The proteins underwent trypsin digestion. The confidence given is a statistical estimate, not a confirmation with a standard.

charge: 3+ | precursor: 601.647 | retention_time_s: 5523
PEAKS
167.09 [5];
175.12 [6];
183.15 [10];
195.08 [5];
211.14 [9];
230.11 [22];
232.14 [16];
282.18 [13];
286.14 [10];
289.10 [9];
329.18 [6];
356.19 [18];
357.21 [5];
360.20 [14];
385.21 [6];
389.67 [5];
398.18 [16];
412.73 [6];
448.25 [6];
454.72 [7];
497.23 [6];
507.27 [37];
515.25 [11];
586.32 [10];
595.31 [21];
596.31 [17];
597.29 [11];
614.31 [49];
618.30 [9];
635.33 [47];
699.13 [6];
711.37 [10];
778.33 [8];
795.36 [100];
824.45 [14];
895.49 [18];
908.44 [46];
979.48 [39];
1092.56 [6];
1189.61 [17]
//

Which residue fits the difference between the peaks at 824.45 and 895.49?
The gap is 71.04, which matches alanine (A), residue mass 71.04.

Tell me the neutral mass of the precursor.
1801.919 Da, where the mass equals 3 times (m/z − 1.00728).

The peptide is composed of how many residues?
It contains 16 residues.

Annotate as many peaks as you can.
- 175.12: y(1)
- 232.14: y(2)
- 360.20: y(3)
- 507.27: y(4)
- 635.33: y(5)
- 795.36: y(6)
- 398.18: y(6)++
- 908.44: y(7)
- 454.72: y(7)++
- 979.48: y(8)
- 1092.56: y(9)
- 1189.61: y(10)
- 595.31: y(10)++
- 230.11: b(2)
- 329.18: b(3)
- 515.25: b(5)
- 614.31: b(6)
- 711.37: b(7)
- 824.45: b(8)
- 895.49: b(9)
- 618.30: y(5)-NH3
- 778.33: y(6)-NH3
- 389.67: y(6)-NH3++
- 497.23: b(5)-H2O
- 596.31: b(6)-H2O
- 597.29: b(6)-NH3
- 586.32: a(6)
- 183.15: internal-PL-CO
- 211.14: internal-PL
- 282.18: internal-PLA
- 286.14: internal-VEG
- 289.10: internal-C(cam)Q
- 385.21: internal-VEGV

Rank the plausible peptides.
TQVEGVPLALC(cam)QFQGR
P(correct): 99%

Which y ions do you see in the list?
y1, y2, y3, y4, y5, y6, y7, y8, y9 and y10.